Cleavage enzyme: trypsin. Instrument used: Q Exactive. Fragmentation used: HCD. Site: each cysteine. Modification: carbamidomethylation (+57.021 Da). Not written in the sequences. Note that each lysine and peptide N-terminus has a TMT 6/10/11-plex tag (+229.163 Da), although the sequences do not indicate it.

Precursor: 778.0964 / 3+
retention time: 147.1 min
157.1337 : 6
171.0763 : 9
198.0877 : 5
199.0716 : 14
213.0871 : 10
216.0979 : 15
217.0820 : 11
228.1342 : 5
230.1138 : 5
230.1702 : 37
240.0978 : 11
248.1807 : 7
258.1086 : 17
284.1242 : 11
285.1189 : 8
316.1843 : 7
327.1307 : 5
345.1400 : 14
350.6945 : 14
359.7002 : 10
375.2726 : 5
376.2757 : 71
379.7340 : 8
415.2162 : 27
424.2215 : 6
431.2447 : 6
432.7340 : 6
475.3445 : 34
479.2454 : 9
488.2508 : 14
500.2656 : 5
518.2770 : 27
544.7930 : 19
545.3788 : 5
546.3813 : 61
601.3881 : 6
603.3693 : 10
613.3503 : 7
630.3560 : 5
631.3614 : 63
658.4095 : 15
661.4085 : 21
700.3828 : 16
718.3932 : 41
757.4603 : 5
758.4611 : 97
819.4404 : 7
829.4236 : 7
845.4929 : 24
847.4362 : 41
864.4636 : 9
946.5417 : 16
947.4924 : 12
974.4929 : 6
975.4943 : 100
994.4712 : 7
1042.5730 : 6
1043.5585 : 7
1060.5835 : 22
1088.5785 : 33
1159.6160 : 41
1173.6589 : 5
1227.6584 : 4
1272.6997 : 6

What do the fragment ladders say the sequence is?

Precursor m/z 778.0964 at 3+ works out to 2331.267 Da neutral mass.

y series from the C-terminal end, starting value H2O + H+ (19.018):
y1 376.2757: +357.2579 = K(+229.16)
y2 475.3445: +99.0688 = V
y3 546.3813: +71.0368 = A
y4 661.4085: +115.0272 = D
y5 758.4611: +97.0526 = P
y6 845.4929: +87.0318 = S
y7 946.5417: +101.0488 = T
y8 1060.5835: +114.0418 = N
y9 1173.6589: +113.0754 = L/I
Beyond the last y ion, up to the whole peptide (MH+): 1158.62 = a gap of unknown composition

The b ladder begins at 1.007 (a proton) and is read from the N-terminus:
b2 431.2447: +430.2374 = maybe N + S, after taking off the terminal +229.16; order not shown
b3 518.2770: +87.0323 = S
b4 631.3614: +113.0844 = L/I
b5 718.3932: +87.0318 = S
b6 847.4362: +129.0430 = E
b7 975.4943: +128.0581 = Q
b8 1088.5785: +113.0842 = L/I
b9 1159.6160: +71.0375 = A
b10 1272.6997: +113.0837 = L/I

What the steps support is [gap 430.2374]SLSEQLALNTSPDAVK; they leave the rest open. Read L as L or I.

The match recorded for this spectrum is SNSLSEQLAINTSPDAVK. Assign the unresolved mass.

430.2374 = (tmt)-SN (calculated 430.238)
Total: 2331.269 Da calculated, 2331.267 Da from the precursor.

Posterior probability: 99%
Fragment assignments:
mz,ion
198.0877,int NT-H2O
199.0716,int SE-H2O
213.0871,int PD
216.0979,int NT
217.0820,int SE
228.1342,int IN
230.1138,int EQ-CO
230.1702,tag ion
240.0978,int EQ-H2O
258.1086,int EQ
284.1242,int PDA
327.1307,int SEQ-H2O
345.1400,int SEQ
376.2757,y1
379.7340,y5^2
431.2447,b2
475.3445,y2
500.2656,b3-H2O
518.2770,b3
546.3813,y3
603.3693,a4
613.3503,b4-H2O
631.3614,b4
661.4085,y4
700.3828,b5-H2O
718.3932,b5
758.4611,y5
819.4404,a6
829.4236,b6-H2O
845.4929,y6
847.4362,b6
946.5417,y7
975.4943,b7
1042.5730,y8-H2O
1043.5585,y8-NH3
1060.5835,y8
1088.5785,b8
1159.6160,b9
1173.6589,y9
1272.6997,b10